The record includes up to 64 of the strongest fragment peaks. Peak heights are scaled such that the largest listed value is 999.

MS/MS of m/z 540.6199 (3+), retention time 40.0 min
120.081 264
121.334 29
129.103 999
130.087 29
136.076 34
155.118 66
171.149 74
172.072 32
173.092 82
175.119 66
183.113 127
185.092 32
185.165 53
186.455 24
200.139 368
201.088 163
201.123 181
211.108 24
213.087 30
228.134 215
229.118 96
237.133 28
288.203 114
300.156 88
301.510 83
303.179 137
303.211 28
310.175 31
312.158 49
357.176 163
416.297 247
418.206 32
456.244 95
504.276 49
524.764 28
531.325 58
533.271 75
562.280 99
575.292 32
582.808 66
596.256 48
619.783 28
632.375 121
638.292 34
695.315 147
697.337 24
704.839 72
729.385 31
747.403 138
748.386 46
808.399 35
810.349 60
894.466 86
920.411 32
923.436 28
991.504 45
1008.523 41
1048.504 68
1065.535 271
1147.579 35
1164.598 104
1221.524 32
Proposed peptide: [Carbamidomethyl]-VAEVVGNFDTDLRK
Estimated probability: 70%
Also possible: nothing close
Measured neutral mass: 1618.838 Da
What each peak is:
120.081 264 Imm-F
121.334 29 ?
129.103 999 a1
130.087 29 y1-NH3
136.076 34 ?
155.118 66 ?
171.149 74 ?
172.072 32 internal GN
173.092 82 internal AE-CO
175.119 66 ?
183.113 127 ?
185.092 32 ?
185.165 53 ?
186.455 24 ?
200.139 368 a2
201.088 163 internal AE
201.123 181 internal EV-CO
211.108 24 internal EV-H2O
213.087 30 ?
228.134 215 b2
229.118 96 internal EV
237.133 28 ?
288.203 114 ?
300.156 88 internal AEV
301.510 83 ?
303.179 137 ?
303.211 28 y2
310.175 31 ?
312.158 49 ?
357.176 163 b3
416.297 247 y3
418.206 32 internal VGNF
456.244 95 b4
504.276 49 ?
524.764 28 y9-NH3(2+)
531.325 58 y4
533.271 75 y9(2+)
562.280 99 ?
575.292 32 ?
582.808 66 y10(2+)
596.256 48 ?
619.783 28 ?
632.375 121 y5
638.292 34 ?
695.315 147 ?
697.337 24 ?
704.839 72 ?
729.385 31 y6-H2O
747.403 138 y6
748.386 46 ?
808.399 35 ?
810.349 60 ?
894.466 86 y7
920.411 32 ?
923.436 28 ?
991.504 45 ?
1008.523 41 y8
1048.504 68 y9-NH3
1065.535 271 y9
1147.579 35 y10-NH3
1164.598 104 y10
1221.524 32 ?

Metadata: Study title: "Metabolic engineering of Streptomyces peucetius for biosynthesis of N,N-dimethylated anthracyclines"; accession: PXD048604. The sample originates from Streptomyces peucetius subsp. caesius. Digestion protease: trypsin. How were the spectra acquired? On Q Exactive HF, using HCD.